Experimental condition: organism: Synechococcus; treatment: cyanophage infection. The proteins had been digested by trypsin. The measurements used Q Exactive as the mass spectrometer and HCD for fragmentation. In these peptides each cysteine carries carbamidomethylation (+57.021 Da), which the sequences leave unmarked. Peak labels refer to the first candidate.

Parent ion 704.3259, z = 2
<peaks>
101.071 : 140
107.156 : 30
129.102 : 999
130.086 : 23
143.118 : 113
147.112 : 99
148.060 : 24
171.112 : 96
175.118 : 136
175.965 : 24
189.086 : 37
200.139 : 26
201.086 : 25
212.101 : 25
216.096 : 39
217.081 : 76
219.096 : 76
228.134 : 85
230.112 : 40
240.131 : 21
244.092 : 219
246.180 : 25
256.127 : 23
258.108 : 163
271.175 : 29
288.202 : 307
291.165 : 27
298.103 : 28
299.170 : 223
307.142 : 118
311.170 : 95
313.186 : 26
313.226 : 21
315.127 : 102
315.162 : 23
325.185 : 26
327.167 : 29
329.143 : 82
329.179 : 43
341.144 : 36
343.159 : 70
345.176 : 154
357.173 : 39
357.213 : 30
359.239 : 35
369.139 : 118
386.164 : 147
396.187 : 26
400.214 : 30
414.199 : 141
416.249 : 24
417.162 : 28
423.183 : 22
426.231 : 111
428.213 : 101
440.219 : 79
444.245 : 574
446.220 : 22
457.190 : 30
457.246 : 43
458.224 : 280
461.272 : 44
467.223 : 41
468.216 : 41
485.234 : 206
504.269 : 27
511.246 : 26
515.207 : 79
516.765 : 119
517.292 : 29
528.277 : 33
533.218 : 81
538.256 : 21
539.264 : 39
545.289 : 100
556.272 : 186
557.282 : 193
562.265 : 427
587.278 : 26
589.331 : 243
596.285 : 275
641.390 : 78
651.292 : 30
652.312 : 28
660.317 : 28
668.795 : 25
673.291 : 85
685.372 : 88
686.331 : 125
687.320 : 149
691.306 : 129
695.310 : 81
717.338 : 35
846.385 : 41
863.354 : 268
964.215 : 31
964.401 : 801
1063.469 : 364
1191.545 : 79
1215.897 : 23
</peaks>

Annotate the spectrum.
  147.112 y1+ +K
  307.142 y2+ +C
  562.265 y5+ +PGT
  691.306 y6+ +E
  863.354 y8+ +GD
  964.401 y9+ +T
  1063.469 y10+ +V
  596.285 y11++ +K
  217.081 b2+ +SE
  345.176 b3+ +K
  444.245 b4+ +V
  545.289 b5+ +T
  717.338 b7+ +GD
  846.385 b8+ +E
  129.102 y1-H2O+
  130.086 y1-NH3+
  673.291 y6-H2O+
  587.278 y11-H2O++
  327.167 b3-H2O+
  426.231 b4-H2O+
  189.086 a2+
  416.249 a4+
  695.310 precursor-H2O++
  256.127 int(PGT)
  357.213 int(EKV)

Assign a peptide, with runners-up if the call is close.
SEKVTGDEPGTCK (0.99)

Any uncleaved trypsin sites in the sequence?
1 missed, following K3.

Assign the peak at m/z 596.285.
The identity of the m/z 596.285 peak is y11++: the last 11 residues (KVTGDEPGTCK), charge 2+.